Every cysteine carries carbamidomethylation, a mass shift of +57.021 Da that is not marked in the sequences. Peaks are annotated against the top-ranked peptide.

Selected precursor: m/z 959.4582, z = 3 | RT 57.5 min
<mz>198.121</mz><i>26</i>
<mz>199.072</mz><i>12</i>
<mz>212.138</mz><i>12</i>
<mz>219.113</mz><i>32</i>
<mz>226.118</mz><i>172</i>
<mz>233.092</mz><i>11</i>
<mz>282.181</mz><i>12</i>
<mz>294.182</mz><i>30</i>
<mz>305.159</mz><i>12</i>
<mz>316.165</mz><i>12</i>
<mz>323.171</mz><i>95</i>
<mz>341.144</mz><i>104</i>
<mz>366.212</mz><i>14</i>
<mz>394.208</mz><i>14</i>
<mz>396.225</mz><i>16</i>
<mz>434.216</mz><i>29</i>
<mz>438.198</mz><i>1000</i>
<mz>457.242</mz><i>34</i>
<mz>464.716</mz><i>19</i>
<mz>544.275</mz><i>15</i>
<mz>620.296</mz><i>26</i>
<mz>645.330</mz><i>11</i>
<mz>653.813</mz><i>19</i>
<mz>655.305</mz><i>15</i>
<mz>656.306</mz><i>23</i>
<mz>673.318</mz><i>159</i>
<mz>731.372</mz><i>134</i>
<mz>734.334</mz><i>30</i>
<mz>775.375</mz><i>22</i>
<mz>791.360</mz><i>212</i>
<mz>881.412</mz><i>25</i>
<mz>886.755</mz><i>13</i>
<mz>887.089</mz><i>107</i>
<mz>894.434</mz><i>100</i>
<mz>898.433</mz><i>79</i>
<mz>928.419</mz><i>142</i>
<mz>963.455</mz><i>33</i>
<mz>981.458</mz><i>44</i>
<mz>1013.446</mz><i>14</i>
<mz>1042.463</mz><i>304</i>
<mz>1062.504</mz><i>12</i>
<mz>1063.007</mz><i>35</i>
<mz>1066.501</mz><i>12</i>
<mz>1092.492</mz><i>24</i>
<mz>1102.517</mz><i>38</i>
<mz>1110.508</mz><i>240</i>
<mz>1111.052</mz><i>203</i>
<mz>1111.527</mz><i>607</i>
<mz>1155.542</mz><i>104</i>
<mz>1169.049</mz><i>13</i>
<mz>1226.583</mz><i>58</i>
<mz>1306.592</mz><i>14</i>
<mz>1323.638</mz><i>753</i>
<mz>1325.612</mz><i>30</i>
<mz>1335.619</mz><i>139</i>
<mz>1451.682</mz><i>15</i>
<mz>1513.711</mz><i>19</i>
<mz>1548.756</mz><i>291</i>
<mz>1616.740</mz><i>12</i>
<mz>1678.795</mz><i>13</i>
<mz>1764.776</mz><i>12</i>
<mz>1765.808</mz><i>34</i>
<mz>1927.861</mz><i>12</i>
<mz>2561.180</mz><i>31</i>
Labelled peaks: y3 +CVR 434.216 | y4 +W 620.296 | y5 +N 734.334 | y6 +G 791.360 | y7 +H 928.419 | y7++ 464.716 | y8 +N 1042.463 | y9 +I 1155.542 | y10 +A 1226.583 | y11 +P 1323.638 | y12 +Q 1451.682 | y13 +P 1548.756 | y16 +YSE 1927.861 | y18++ +PV 1062.504 | y22 2561.180 | y23+++ +P 886.755 | b2 +FA 219.113 | b3 +P 316.165 | b6 +PQD 656.306 | y11-NH3 1306.592 | y11-NH3++ 653.813 | y19-NH3++ 1102.517 | b20-H2O++ 1063.007 | internal PQ 226.118 | internal PAI 282.181 | internal PPV 294.182 | internal PPQ 323.171 | internal PQD 341.144 | internal APPQ 394.208 | internal PAIN 396.225 | internal PPQD 438.198 | internal PPVY 457.242 | internal PPVYS 544.275 | internal PPVYSE 673.318
Candidate sequences: {"FAPPQDPPVYSEPQPAINHGNWCVR": "very strong, 99%"}
Monoisotopic mass: 2875.3500 Da
Precursor error: +1.0 ppm
Cleavages seen: 16 of 24
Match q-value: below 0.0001
Protein match: Carboxylic ester hydrolase (SMACR_01444, A0A8S8ZVR4)
Location: 64-88
Order taken from the database: F1-A2, P4-D6, P8-V9, Y10-E12, C23-R25

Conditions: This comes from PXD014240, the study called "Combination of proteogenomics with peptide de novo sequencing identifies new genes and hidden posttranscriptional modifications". The origin of the sample is Sordaria macrospora. Conditions of this sample: strain: R19027 (wild type); genotype: wild type; genome: PRJNA391581; material: mycelium; time: 7 days; medium: BMM liquid medium; method: trypsin digestion, pH 8. The proteins underwent trypsin digestion.